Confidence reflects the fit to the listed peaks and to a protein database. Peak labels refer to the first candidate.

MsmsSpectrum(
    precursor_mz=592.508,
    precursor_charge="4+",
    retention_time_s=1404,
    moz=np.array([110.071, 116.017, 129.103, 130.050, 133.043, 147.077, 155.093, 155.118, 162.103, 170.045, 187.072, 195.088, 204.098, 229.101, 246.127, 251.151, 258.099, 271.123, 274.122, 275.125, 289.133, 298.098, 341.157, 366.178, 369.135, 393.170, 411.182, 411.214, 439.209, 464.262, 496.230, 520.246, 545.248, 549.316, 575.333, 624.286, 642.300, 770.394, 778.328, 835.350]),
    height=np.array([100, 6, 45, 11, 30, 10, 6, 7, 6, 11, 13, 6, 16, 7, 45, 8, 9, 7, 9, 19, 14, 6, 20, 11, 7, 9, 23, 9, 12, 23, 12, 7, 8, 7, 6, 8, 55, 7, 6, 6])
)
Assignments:
147.077  y1 +Q
204.098  y2 +G
341.157  y3 +H
545.248  y5 +GF
642.300  y6 +P
770.394  y7 +K
274.122  b2 +C[Carbamidomethyl]L
411.182  b3 +H
778.328  b6 +HTE
835.350  b7 +G
130.050  y1-17
187.072  y2-17
393.170  b3-18
133.043  a1
246.127  a2
195.088  internal HG
251.151  internal LH
275.125  internal HH
289.133  internal C[Carbamidomethyl]K
298.098  internal HC[Carbamidomethyl]
369.135  internal HC[Carbamidomethyl]A
439.209  internal PGFH
496.230  internal PGFHG
110.071  imm(H)
Call: C[Carbamidomethyl]LHHTEGPHC[Carbamidomethyl]AHC[Carbamidomethyl]KPGFHGQ 0.99
Chemical formula: C99H143N35O28S3; Intensity explained: 72%; Species: Homo sapiens; Stretches of unproven order: C1-L2, H4-E6, P8-C13, G16-F17

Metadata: Organism: Homo sapiens. The fragments were produced by HCD.